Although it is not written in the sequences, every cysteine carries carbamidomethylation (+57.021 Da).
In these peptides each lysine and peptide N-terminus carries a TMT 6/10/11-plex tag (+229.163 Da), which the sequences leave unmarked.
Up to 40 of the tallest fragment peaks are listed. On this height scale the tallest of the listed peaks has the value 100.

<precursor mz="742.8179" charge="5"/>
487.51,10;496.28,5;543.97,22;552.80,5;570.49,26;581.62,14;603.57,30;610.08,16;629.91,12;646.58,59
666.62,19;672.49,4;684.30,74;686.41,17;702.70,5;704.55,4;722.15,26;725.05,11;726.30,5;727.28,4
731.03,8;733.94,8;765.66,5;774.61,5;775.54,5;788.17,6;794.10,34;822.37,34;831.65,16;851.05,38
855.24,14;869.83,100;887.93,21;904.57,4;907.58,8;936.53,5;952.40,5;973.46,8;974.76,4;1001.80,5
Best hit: no confident match

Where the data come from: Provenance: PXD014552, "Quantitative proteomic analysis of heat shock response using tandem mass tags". Species: Saccharomyces cerevisiae. Reduction (TCEP), alkylation (iodoacetamide), chloroform-methanol cleanup, trypsin digestion, Sep-Pak desalting, TMT 2-plex labelling, basic-pH C18 fractionation into super-fractions, nano-LC C18 on Orbitrap Fusion/Lumos with CID MS2 ion trap and SPS-HCD MS3 (multinotch). Sample details: run type: fraction series; method: TMT 2-plex, multinotch SPS-MS3, Orbitrap Fusion; fraction: super-fraction 7. Low-resolution MS/MS; allow 0.5 m/z on fragment masses.